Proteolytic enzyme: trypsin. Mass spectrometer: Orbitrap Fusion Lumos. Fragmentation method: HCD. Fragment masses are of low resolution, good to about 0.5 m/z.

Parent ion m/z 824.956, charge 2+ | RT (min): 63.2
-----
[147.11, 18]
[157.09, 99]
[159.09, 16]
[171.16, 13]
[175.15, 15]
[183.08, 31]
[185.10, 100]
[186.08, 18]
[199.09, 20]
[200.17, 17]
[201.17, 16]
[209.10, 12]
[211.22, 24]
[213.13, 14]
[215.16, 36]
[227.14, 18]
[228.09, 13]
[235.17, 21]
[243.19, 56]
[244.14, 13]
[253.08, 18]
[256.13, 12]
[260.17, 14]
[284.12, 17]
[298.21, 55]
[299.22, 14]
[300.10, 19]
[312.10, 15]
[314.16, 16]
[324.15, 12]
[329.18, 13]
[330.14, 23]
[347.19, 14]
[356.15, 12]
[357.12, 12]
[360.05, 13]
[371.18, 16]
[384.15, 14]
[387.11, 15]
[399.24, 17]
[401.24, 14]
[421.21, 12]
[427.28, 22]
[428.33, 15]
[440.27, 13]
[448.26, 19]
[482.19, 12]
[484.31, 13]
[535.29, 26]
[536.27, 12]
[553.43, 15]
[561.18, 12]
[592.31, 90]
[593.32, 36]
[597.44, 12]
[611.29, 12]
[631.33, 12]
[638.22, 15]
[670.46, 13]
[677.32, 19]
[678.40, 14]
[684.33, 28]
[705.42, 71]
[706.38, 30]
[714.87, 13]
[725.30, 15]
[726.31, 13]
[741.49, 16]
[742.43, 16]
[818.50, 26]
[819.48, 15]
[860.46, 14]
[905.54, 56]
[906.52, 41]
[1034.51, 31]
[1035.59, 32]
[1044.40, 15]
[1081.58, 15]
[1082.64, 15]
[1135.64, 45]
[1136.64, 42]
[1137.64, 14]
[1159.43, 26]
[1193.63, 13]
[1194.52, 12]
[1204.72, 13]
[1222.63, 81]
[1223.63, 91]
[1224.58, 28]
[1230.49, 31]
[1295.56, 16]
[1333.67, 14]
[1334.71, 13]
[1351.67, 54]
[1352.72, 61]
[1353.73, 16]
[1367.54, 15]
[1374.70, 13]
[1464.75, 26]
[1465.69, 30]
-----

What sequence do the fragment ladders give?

The precursor ion at m/z 824.956 carries charge 2+, so its neutral mass is 1647.897 Da.

Start at 19.018 (water plus a proton) and follow the y series from the C-terminus:
y1 147.11: +128.09 = K/Q
y2 260.17: +113.06 = L/I
y3 347.19: +87.02 = S
y4 448.26: +101.07 = T
y5 535.29: +87.03 = S
y6 592.31: +57.02 = G
y7 705.42: +113.11 = L/I
y8 818.50: +113.08 = L/I
y9 905.54: +87.04 = S
y10 1034.51: +128.97 = E
y11 1135.64: +101.13 = T
y12 1222.63: +86.99 = S
y13 1351.67: +129.04 = E
y14 1464.75: +113.08 = L/I
From the final y ion to the whole peptide (MH+): 184.15 = a gap that could be A + L/I, or P + S

b ladder as read from the N-terminus, with a proton (1.007) as the base:
b2 185.10: +184.09 = a gap that could be A + L/I, or P + S
b3 298.21: +113.11 = L/I
b4 427.28: +129.07 = E

So far the sequence reads [184.09]LESTESLLGSTSL(K/Q), with masses in place of the unread parts. Mass does not tell L from I, so L stands for either.

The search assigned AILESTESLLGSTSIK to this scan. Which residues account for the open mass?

AI weighs 184.121, for the gap of 184.09.
Whole peptide: calculated 1647.893 Da, measured 1647.897.

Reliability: very high
Interpreted peaks: 147.11 = y1+, 157.09 = a2+, 185.10 = b2+, 243.19 = y2-NH3+, 260.17 = y2+, 298.21 = b3+, 329.18 = y3-H2O+, 330.14 = y3-NH3+, 347.19 = y3+, 399.24 = a4+, 427.28 = b4+, 448.26 = y4+, 535.29 = y5+, 536.27 = y5+ M+1, 592.31 = y6+, 593.32 = y6+ M+1, 705.42 = y7+, 706.38 = y7+ M+1, 818.50 = y8+, 819.48 = y8+ M+1, 905.54 = y9+, 906.52 = y9+ M+1, 1034.51 = y10+, 1135.64 = y11+, 1222.63 = y12+, 1333.67 = y13-H2O+, 1334.71 = y13-H2O+ M+1, 1351.67 = y13+, 1464.75 = y14+